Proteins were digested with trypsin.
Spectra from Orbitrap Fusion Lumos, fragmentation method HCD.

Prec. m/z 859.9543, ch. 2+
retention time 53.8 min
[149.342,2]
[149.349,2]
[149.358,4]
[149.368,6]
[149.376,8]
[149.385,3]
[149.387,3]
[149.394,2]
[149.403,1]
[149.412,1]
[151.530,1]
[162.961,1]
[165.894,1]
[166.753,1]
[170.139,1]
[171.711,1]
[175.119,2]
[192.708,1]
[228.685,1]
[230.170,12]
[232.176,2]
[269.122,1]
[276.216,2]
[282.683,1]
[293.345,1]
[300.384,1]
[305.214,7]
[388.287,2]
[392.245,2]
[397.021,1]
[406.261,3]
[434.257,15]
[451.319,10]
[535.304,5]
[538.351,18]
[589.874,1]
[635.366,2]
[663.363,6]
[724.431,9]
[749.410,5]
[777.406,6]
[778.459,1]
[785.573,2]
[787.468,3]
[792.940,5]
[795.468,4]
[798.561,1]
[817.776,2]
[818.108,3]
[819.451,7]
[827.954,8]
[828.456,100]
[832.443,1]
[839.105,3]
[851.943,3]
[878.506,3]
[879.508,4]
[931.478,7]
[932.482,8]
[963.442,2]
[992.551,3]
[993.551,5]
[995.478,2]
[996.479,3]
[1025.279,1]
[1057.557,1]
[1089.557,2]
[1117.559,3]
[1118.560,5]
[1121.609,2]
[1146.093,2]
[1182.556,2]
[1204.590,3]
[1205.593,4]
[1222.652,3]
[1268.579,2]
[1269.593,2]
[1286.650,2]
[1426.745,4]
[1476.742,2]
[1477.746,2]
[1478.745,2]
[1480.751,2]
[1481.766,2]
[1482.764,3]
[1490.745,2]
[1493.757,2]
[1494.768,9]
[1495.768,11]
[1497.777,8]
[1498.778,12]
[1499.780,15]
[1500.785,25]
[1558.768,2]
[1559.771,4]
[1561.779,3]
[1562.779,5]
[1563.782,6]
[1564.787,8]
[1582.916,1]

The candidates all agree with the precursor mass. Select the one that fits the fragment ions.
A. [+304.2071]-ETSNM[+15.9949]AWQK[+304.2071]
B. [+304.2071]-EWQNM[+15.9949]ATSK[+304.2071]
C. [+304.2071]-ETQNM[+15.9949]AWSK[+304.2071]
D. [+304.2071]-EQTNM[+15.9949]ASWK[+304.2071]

Option C: [+304.2071]-ETQNM[+15.9949]AWSK[+304.2071]. Tally of matched b and y ions: 4 for A, 4 for B, 10 for C and 8 for D.

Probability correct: 99%
Interpreted peaks: 305.214 [cleaved tag]; 406.261 [a1]; 434.257 [b1]; 451.319 [y1]; 535.304 [b2]; 538.351 [y2]; 635.366 [a3]; 663.363 [b3]; 724.431 [y3]; 749.410 [a4]; 777.406 [b4]; 795.468 [y4]; 827.954 [p-CH4SO++]; 878.506 [y5-CH4SO]; 931.478 [b6-CH4SO]; 992.551 [y6-CH4SO]; 995.478 [b6]; 1117.559 [b7-CH4SO]; 1204.590 [b8-CH4SO]; 1205.593 [b8-CH4SO iso1]; 1268.579 [b8]; 1269.593 [b8 iso1]